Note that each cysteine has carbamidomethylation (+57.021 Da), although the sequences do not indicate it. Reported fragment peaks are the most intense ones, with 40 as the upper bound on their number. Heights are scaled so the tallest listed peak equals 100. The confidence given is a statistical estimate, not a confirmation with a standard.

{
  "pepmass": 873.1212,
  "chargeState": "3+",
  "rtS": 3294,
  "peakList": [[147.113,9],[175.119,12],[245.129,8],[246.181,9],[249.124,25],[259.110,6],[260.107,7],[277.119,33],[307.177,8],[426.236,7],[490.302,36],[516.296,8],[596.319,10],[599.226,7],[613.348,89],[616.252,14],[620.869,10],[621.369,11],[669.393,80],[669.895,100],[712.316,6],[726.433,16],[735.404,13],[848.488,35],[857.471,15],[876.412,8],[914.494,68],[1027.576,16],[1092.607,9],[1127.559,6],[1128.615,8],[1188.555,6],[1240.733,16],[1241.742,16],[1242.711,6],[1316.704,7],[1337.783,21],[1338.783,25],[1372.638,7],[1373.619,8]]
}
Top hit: TDEGNVLFSPAGISTTIGMLPPMIR (99%)
Molecular formula: C115H189N29O36S2; Precursor error: +4.8 ppm; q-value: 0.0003; Measured neutral mass: 2616.342 Da; Residues whose order the peaks leave open: T1-V6, L7-F8, S9-G12, S14-T15, P22-I24
Matched peaks: y5 613.348; y8 914.494; y9 1027.576; y6 726.433; y7 857.471; b6 616.252; y14-NH3++ 735.404; y1 175.119; y5-NH3 596.319; y4 516.296; y10 1128.615; y5++ 307.177; b8 876.412; y12 1316.704; internal-PAGIS 426.236; b6-NH3 599.226; b7-NH3 712.316; b12 1188.555

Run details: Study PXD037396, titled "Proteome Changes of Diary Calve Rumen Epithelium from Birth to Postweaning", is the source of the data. Sample source (organism): Bos taurus. Sample details: strain: Holstein; material: rumen epithelium. Protein cleavage by trypsin. Peptides were fragmented with HCD and the spectra were recorded on Q Exactive HF.